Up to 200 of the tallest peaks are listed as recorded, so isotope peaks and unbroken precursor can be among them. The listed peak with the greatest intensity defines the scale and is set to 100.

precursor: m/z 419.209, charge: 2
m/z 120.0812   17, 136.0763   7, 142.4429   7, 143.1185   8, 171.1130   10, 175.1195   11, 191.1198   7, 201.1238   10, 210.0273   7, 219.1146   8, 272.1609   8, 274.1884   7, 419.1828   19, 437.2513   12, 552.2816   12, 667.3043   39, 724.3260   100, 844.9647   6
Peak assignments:
| m/z | ion |
|---|---|
| 724.3260 | y_6 |
| 667.3043 | y_5 |
| 552.2816 | y_4 |
| 437.2513 | y_3 |
| 175.1195 | y_1 |
| 171.1130 | b_2 |
| 143.1185 | a_2 |
| 274.1884 | y_2 |
| 136.0763 | imm. Y |
Putative IDs: {"LGDDYVR": "very strong"}
Formula: C36H56N10O13 | Share of listed intensity explained: 70% | Bond coverage: 6 of 6 | Taxon: Bos taurus | Measured neutral mass: 836.403 Da | Specificity: one end was not made by the enzyme

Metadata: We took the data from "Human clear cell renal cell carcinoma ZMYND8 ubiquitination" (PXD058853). Taxonomy: Homo sapiens. The sample: strain: HEK293T; material: cell lysate immunoprecipitate; genotype: overexpression of tagged ZMYND8, ubiquitin and SPOP. The protease here was trypsin. Instrument used: LTQ Orbitrap Elite. The peak lists were processed by MaxQuant, which moves fragments of known charge to their 1+ m/z.